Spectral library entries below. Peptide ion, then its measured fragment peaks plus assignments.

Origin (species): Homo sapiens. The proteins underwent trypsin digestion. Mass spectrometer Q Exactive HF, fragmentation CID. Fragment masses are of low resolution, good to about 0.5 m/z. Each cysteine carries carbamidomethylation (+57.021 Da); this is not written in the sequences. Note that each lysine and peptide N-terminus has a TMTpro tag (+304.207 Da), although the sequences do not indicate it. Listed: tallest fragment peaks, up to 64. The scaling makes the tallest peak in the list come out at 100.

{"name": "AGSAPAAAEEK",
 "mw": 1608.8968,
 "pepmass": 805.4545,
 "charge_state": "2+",
 "mz_values": [305.3,348.3,376.3,433.3,451.3,492.4,502.3,520.4,562.3,563.4,573.3,580.4,581.3,590.5,591.4,592.3,653.4,688.4,689.7,691.1,709.5,753.0,759.4,760.4,770.4,772.4,773.6,777.4,780.5,781.5,787.5,788.4,796.4,797.1,830.5,851.5,901.5,922.5,1001.5,1019.6,1020.6,1021.6,1030.5,1031.5,1090.6,1159.5,1160.5,1177.7,1234.6,1235.6,1305.7,1378.8,1380.8,1381.8,1434.7,1448.8,1449.8,1450.7,1451.7,1452.7,1453.7,1454.8,1455.8,1456.9],
 "intensity_values": [4,3,16,6,22,5,6,27,4,12,16,22,3,2,62,6,3,2,2,8,19,5,17,3,3,3,4,3,26,3,21,4,16,4,18,18,16,3,3,100,19,2,22,4,18,22,5,9,29,5,5,3,12,3,4,7,21,14,17,51,19,33,14,2],
 "label": ["","a1","b1","","y1","a3","b3-H2O","b3","y2-H2O","a4","b4-H2O","y2","y2 iso1","","b4","b4 iso1","","b5","","","y3","","b6","b6 iso1","","","","","y4","y4 iso1","","","prec-H2O++","","b7","y5","b8","y6","y7-H2O","y7","y7 iso1","","b9","b9 iso1","y8","b10","","y9","y10","y10 iso1","","","","","","","","","","","","","",""]}
Estimated confidence: 99%